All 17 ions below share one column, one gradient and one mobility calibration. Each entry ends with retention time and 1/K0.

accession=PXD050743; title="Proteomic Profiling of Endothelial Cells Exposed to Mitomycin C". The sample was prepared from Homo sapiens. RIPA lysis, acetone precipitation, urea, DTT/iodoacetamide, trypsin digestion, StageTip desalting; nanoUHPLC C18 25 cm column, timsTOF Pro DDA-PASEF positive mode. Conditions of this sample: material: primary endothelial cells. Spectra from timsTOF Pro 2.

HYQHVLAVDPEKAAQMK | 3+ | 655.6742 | 19.4 min | 0.951
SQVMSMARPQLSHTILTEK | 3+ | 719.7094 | 30.3 min | 0.946
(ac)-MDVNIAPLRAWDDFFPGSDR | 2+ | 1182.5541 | 62.6 min | 1.305
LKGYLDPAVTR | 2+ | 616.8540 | 19.8 min | 0.977
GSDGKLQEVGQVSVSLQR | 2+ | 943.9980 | 26.6 min | 1.147
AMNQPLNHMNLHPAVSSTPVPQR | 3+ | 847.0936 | 28.3 min | 0.998
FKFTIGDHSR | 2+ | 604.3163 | 19.3 min | 0.942
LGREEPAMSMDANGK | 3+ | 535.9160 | 13.8 min | 0.758
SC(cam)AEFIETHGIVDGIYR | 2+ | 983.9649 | 39.1 min | 1.229
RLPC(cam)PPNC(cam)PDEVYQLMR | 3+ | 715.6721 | 40.3 min | 0.897
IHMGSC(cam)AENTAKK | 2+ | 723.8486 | 6.7 min | 1.039
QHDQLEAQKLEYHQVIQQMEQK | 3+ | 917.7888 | 28.8 min | 1.093
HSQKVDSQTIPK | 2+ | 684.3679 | 7.4 min | 1.001
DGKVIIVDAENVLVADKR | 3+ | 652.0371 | 42.7 min | 0.926
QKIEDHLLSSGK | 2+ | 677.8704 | 12.5 min | 1.017
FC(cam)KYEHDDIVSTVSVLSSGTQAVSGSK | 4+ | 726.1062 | 39.9 min | 1.019
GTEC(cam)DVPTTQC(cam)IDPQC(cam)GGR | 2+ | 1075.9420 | 19.8 min | 1.165